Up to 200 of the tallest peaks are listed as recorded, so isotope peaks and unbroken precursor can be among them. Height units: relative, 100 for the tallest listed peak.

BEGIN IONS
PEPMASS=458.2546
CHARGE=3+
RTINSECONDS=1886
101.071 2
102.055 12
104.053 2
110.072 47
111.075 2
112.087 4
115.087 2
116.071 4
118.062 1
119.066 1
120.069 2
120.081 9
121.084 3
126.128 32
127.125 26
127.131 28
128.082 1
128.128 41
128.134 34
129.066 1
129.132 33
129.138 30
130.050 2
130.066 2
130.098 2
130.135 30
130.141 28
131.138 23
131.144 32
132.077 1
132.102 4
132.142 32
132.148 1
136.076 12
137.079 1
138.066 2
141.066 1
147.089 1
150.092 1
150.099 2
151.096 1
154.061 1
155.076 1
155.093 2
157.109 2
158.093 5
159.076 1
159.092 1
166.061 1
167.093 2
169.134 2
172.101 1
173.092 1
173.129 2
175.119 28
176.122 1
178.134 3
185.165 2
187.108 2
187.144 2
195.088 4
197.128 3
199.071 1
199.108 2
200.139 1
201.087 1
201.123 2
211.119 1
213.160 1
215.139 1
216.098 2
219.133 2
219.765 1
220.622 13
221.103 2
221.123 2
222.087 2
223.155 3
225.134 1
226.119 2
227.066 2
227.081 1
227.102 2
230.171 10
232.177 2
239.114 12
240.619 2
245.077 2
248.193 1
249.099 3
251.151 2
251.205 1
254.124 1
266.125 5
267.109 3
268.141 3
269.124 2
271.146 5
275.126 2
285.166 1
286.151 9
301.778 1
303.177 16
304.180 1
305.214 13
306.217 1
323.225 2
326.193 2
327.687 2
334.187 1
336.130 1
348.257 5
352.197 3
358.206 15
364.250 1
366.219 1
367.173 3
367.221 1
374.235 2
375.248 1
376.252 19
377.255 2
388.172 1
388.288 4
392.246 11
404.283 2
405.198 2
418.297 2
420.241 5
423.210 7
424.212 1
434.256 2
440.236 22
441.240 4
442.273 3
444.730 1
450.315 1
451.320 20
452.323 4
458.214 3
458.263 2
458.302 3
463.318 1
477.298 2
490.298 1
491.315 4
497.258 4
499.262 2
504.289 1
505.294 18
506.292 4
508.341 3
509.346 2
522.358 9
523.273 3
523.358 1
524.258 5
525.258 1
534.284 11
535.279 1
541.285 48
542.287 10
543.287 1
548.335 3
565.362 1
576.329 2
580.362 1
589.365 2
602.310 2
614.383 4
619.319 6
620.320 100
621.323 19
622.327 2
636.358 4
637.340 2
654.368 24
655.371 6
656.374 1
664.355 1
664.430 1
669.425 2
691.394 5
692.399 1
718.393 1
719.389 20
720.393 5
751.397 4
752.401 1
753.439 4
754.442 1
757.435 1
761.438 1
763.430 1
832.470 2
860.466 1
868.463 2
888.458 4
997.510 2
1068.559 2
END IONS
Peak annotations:
175.119,y1
303.177,y2
440.236,y3
220.622,y3²⁺
541.285,y4
271.146,y4²⁺
654.368,y5
327.687,y5²⁺
753.439,y6
868.463,y7
997.510,y8
499.262,y8²⁺
376.252,b1
505.294,b2
620.320,b3
719.389,b4
832.470,b5
157.109,y1-H2O
158.093,y1-NH3
285.166,y2-H2O
286.151,y2-NH3
423.210,y3-NH3
523.273,y4-H2O
524.258,y4-NH3
636.358,y5-H2O
637.340,y5-NH3
602.310,b3-H2O
348.257,a1
477.298,a2
691.394,a4
185.165,int. VL-CO
187.144,int. LT-CO
197.128,int. LT-H2O
211.119,int. TH-CO
213.160,int. VL
215.139,int. LT
221.103,int. TH-H2O
227.066,int. ED-H2O
239.114,int. TH
245.077,int. ED
266.125,int. HQ
334.187,int. LTH-H2O
352.197,int. LTH
367.173,int. THQ
101.071,Imm-Q
102.055,Imm-E
110.072,Imm-H
112.087,Imm-R-NH3
305.214,whole tag
126.128,tag reporter
127.125,tag reporter
127.131,tag reporter
128.128,tag reporter
128.134,tag reporter
129.132,tag reporter
129.138,tag reporter
130.135,tag reporter
130.141,tag reporter
131.138,tag reporter
131.144,tag reporter
132.142,tag reporter
132.148,tag reporter
111.075,Imm-H M+1
176.122,y1 M+1
221.123,y3²⁺ M+1
304.180,y2 M+1
306.217,whole tag M+1
377.255,b1 M+1
424.212,y3-NH3 M+1
441.240,y3 M+1
525.258,y4-NH3 M+1
542.287,y4 M+1
543.287,y4 M+2
621.323,b3 M+1
622.327,b3 M+2
655.371,y5 M+1
656.374,y5 M+2
692.399,a4 M+1
720.393,b4 M+1
754.442,y6 M+1
Best hit: [TMTpro]-AEDVLTHQR
Probability: 99%
Elemental formula: C52[13C]7H98N16[15N]2O19
Monoisotopic mass: 1371.7431 Da
Matched intensity: 75%
Bonds covered: 8 of 8
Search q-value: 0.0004
Measured neutral mass: 1371.742 Da
Stretches of unproven order: none

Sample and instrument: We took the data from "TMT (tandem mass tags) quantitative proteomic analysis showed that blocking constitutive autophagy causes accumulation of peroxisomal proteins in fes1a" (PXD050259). The sample was prepared from Arabidopsis thaliana. The study asks how autophagy contributes to acquired thermotolerance in Arabidopsis lacking the HSP70 co-chaperone FES1a. atg7 and atg7 fes1a seedlings were heat-acclimated, exposed to lethal heat stress and allowed to recover for 24 h, with unstressed seedlings as controls, in three biological replicates. Proteomes were compared by TMT quantitative proteomics. Recorded for this sample: material: seedlings; medium: MS solid medium. Proteins were cut into peptides with trypsin. Spectra were acquired by HCD fragmentation; the instrument was Q Exactive HF.